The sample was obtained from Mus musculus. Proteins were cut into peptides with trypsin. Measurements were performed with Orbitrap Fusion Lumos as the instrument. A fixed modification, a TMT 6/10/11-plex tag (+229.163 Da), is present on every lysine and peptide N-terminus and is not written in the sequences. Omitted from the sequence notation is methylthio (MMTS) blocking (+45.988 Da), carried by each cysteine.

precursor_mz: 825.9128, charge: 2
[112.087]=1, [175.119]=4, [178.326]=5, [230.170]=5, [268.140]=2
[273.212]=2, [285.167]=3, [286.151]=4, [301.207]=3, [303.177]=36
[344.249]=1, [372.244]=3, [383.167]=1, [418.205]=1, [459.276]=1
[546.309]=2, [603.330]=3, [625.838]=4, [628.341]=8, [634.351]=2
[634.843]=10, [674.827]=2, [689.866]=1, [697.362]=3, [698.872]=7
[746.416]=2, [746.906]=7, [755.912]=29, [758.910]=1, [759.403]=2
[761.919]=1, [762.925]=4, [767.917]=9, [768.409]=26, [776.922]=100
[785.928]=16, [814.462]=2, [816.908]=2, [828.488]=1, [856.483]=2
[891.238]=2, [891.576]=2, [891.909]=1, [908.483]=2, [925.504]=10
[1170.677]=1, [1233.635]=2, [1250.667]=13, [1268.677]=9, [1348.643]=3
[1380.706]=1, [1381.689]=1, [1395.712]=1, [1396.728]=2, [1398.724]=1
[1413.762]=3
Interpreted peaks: 112.087 is immonium R-NH3 | 175.119 is y1 | 230.170 is whole tag | 273.212 is a1 | 285.167 is y2-H2O | 286.151 is y2-NH3 | 301.207 is b1 | 303.177 is y2 | 344.249 is a2 | 372.244 is b2 | 418.205 is y3 | 459.276 is b3 | 546.309 is b4 | 603.330 is b5 | 625.838 is b11-H3PO4++ | 628.341 is y5 | 674.827 is b11++ | 689.866 is b12-H3PO4++ | 697.362 is y6-H3PO4 | 776.922 is p-H3PO4++ | 816.908 is p-H2O++ | 828.488 is a7 | 856.483 is b7 | 925.504 is b8-H3PO4 | 1250.667 is b11-H3PO4 | 1348.643 is b11
Proposed sequence: AASSGPRS[Phospho]PLDQR
Assignment confidence: high, 99%
Matched intensity: 59%
Cleavages seen: 10 of 12
Protein's organism: Mus musculus
Neutral mass: 1649.811 Da